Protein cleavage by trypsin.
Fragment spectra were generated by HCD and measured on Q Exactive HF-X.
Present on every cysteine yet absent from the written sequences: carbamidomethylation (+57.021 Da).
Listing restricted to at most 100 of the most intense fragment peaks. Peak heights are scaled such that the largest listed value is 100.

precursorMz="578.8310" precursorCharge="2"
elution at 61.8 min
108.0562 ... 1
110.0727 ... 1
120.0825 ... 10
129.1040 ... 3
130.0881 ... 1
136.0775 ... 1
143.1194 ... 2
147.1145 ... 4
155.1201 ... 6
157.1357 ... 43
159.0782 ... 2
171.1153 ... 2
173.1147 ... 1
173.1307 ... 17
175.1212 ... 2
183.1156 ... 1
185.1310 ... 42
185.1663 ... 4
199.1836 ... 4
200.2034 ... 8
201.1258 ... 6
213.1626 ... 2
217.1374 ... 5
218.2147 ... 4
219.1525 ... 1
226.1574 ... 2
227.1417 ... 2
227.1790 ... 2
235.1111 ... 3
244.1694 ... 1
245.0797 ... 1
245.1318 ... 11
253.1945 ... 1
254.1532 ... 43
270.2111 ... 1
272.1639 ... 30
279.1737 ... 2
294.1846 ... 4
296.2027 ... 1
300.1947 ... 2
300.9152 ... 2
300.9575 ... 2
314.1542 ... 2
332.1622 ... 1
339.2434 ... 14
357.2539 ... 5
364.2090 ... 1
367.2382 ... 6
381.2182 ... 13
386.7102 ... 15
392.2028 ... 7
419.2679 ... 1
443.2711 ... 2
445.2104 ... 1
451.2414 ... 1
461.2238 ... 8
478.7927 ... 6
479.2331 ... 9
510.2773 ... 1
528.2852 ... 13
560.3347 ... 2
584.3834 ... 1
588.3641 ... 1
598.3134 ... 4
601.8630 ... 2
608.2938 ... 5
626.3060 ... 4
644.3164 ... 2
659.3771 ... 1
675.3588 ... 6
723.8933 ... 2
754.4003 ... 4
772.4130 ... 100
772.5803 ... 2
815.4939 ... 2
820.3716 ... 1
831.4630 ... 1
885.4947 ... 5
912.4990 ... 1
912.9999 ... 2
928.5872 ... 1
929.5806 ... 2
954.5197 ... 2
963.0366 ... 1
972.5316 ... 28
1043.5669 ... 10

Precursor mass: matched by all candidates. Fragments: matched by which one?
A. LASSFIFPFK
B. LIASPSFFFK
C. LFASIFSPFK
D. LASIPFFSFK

Answer: D

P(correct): 99%
Fragment matches: 147.1145 [y(1) +K], 294.1846 [y(2) +F], 381.2182 [y(3) +S], 528.2852 [y(4) +F], 675.3588 [y(5) +F], 772.4130 [y(6) +P], 386.7102 [y(6)++], 885.4947 [y(7) +I], 972.5316 [y(8) +S], 1043.5669 [y(9) +A], 185.1310 [b(2) +LA], 272.1639 [b(3) +S], 129.1040 [y(1)-H2O], 130.0881 [y(1)-NH3], 510.2773 [y(4)-H2O], 754.4003 [y(6)-H2O], 954.5197 [y(8)-H2O], 254.1532 [b(3)-H2O], 367.2382 [b(4)-H2O], 157.1357 [a(2)], 244.1694 [a(3)], 159.0782 [int AS], 173.1307 [int SI-CO], 183.1156 [int SI-H2O], 201.1258 [int SI], 217.1374 [int PF-CO], 235.1111 [int FS], 245.1318 [int PF], 392.2028 [int PFF], 479.2331 [int PFFS], 626.3060 [int PFFSF], 120.0825 [imm. F]